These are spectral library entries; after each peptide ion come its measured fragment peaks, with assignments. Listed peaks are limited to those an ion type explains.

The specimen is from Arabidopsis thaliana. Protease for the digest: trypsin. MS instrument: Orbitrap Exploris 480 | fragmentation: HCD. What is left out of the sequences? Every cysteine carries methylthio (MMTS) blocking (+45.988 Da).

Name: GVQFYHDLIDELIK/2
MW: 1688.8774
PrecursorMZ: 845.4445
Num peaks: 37
129.103 926 a2
130.087 558 y1-NH3
136.076 133 immonium Y
147.113 868 y1
157.098 399 b2
245.078 211 int DE
260.198 458 y2
285.156 916 b3
358.163 147 int IDE
373.284 112 y3
432.225 225 b4
502.326 242 y4
548.309 261 y9^2+
594.788 189 b10^2+
617.351 225 y5
629.840 181 y10^2+
659.308 120 b11^2+
703.372 113 y11^2+
704.351 128 a6
730.435 230 y6
732.352 276 b6
758.400 155 y12-H2O^2+
758.894 233 y12-NH3^2+
767.402 206 y12^2+
843.519 300 y7
847.382 283 b7
958.545 550 y8
960.464 426 b8
1073.543 223 b9
1095.610 999 y9
1188.576 441 b10
1258.674 561 y10
1317.615 735 b11
1402.708 131 a12
1405.748 372 y11
1430.700 599 b12
1543.788 175 b13
How sure: 95%

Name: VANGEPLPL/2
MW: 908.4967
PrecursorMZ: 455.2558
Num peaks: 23
143.118 57 a2
171.113 40 b2
172.072 33 int NG
186.088 16 int AN
211.145 87 y2-H2O
227.104 11 int EP
229.155 999 y2
243.110 18 int ANG
284.125 29 int GEP
285.157 31 b3
301.115 66 int NGE
342.178 28 b4
372.153 32 int ANGE
398.168 23 int NGEP
439.292 11 y4
443.226 22 a5
453.211 17 b5-H2O
471.221 65 b5
551.248 24 b6-NH3
568.272 34 b6
653.362 15 a7
664.332 19 b7-NH3
681.360 36 b7
How sure: 99%